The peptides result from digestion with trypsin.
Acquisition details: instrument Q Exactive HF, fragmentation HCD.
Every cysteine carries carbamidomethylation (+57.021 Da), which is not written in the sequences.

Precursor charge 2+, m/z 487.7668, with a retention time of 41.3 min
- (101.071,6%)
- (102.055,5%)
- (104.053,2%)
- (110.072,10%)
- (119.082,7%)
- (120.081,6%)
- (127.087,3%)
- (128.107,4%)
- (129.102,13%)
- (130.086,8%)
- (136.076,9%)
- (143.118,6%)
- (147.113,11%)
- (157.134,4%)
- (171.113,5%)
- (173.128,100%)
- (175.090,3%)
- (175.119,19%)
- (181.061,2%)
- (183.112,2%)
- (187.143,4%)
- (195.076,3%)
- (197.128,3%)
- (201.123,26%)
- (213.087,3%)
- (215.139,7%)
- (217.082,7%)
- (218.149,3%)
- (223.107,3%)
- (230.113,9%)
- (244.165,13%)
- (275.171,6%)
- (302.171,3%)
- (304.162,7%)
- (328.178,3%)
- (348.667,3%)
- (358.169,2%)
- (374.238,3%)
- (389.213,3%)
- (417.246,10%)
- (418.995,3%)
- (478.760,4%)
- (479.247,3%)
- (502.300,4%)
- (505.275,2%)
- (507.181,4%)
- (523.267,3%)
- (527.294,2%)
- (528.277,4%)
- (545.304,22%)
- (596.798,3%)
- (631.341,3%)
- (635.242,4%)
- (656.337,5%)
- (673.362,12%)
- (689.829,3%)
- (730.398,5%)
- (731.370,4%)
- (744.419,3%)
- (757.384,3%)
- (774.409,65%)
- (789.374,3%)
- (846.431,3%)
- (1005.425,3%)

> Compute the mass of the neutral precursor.
The expression (m/z − 1.00728) × 2 evaluates to 973.519 Da.

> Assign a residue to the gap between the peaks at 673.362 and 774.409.
The interval measures 101.047 and matches threonine (T), residue mass 101.048.

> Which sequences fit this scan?
SITQQLER - almost certain, 99%

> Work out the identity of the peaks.
175.119 y1
304.162 y2
417.246 y3
545.304 y4
673.362 y5
774.409 y6
201.123 b2
302.171 b3
527.294 y4-H2O
528.277 y4-NH3
656.337 y5-NH3
328.178 y5-H2O^2
757.384 y6-NH3
183.112 b2-H2O
173.128 a2
478.760 precursor-H2O^2
187.143 internal-IT-CO
197.128 internal-IT-H2O
215.139 internal-IT
230.113 internal-TQ
358.169 internal-TQQ
101.071 immonium Q
102.055 immonium E

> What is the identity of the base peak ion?
m/z 173.128 corresponds to a2, i.e. the first 2 residues (SI), charge 1+, minus CO.

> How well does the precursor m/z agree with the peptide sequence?
Computed m/z 487.7669, giving -0.2 ppm error.

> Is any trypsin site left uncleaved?
Missed sites: 0.